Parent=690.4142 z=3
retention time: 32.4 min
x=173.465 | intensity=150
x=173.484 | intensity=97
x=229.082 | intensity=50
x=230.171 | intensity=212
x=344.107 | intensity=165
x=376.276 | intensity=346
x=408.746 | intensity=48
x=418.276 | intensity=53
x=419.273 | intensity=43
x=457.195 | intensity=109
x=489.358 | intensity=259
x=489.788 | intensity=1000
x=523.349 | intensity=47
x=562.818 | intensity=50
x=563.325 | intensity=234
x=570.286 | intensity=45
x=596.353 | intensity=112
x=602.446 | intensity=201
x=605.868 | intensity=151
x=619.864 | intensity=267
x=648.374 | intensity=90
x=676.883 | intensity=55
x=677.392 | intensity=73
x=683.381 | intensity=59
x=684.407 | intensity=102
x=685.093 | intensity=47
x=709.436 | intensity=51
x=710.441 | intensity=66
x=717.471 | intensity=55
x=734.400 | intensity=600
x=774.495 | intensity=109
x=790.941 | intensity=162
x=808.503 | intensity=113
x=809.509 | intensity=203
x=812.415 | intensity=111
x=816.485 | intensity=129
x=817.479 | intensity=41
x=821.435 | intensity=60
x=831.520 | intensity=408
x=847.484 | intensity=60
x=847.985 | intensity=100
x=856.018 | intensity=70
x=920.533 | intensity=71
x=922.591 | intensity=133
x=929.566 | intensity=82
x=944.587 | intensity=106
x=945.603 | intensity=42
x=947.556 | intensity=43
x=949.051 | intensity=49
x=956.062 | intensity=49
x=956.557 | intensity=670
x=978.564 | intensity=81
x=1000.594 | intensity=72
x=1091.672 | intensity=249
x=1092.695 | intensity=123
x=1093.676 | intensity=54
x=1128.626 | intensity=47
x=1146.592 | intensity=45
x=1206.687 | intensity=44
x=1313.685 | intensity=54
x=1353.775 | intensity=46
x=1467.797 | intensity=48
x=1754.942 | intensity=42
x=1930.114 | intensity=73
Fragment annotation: 376.28: y1 +K(+229.16), 489.36: y2 +I, 602.45: y3 +I, 717.47: y4 +D, 774.50: y5 +G, 831.52: y6 +G, 944.59: y7 +L, 1091.67: y8 +F, 1206.69: y9 +D, 1353.78: y10 +F, 677.39: y10 2+, 856.02: y11 2+ +K(+229.16), 978.56: b4, 489.79: b4 2+, 563.33: b5 2+ +F, 619.86: b6 2+ +L, 648.37: b7 2+ +G, 676.88: b8 2+ +G, 1467.80: b9 +D, 734.40: b9 2+, 790.94: b10 2+ +I, 847.48: b11 2+ +I, 684.41: p-H2O 3+, 230.17: intact tag, 847.99: b11 2+ isotope
Assignment: (+229.16)-EK(+229.16)FDFLGGDIIK(+229.16)
Estimated confidence: firm
Modified residues: a TMT 6/10/11-plex tag on the N-terminus, a TMT 6/10/11-plex tag on K2 and a TMT 6/10/11-plex tag on K12
Mass error: +1.5 ppm
Share of listed intensity explained: 58%
Cleavages seen: 11 of 11

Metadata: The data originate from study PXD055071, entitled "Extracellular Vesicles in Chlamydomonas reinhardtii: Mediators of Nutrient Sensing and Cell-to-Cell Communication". The sample was obtained from Chlamydomonas reinhardtii. Sample conditions: material: extracellular vesicles from culture medium. The enzyme used for digestion was trypsin. Spectra were acquired by HCD fragmentation; the instrument was Orbitrap Fusion.